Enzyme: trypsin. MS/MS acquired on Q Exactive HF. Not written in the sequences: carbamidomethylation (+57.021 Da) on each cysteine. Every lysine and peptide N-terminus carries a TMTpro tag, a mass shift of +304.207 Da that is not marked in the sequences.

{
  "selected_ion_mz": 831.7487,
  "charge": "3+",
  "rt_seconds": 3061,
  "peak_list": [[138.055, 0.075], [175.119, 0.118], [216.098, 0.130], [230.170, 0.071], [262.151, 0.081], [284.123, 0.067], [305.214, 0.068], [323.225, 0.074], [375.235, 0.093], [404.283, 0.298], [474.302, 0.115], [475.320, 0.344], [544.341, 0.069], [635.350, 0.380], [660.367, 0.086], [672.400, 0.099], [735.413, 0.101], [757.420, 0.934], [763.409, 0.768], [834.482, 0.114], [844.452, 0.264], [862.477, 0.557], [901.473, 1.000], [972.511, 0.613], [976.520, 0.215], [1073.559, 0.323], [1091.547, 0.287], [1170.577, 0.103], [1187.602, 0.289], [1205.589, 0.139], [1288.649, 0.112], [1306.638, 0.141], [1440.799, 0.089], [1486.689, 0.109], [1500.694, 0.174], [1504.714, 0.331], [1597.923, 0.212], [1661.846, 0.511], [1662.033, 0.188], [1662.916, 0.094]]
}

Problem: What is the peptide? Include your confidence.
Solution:
* VACQVNDNTNTAGSPGEVLSR, probability 0.99

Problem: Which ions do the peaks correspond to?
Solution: 175.119 [y1 +R], 262.151 [y2 +S], 375.235 [y3 +L], 474.302 [y4 +V], 660.367 [y6 +GE], 757.420 [y7 +P], 844.452 [y8 +S], 901.473 [y9 +G], 972.511 [y10 +A], 1073.559 [y11 +T], 1187.602 [y12 +N], 1288.649 [y13 +T], 404.283 [b1 +V], 475.320 [b2 +A], 635.350 [b3 +C], 763.409 [b4 +Q], 862.477 [b5 +V], 976.520 [b6 +N], 1091.547 [b7 +D], 1205.589 [b8 +N], 1306.638 [b9 +T], 1170.577 [y12-NH3], 1500.694 [y15-NH3], 1504.714 [b11-NH3], 735.413 [a4], 834.482 [a5], 216.098 [internal NT], 284.123 [internal PGE], 305.214 [intact tag]

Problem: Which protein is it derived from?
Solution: Transformation/transcription domain-associated protein (Trrap, A0ABK0M266), residues 2110 to 2130; the same sequence is also encoded elsewhere (other genes: 1).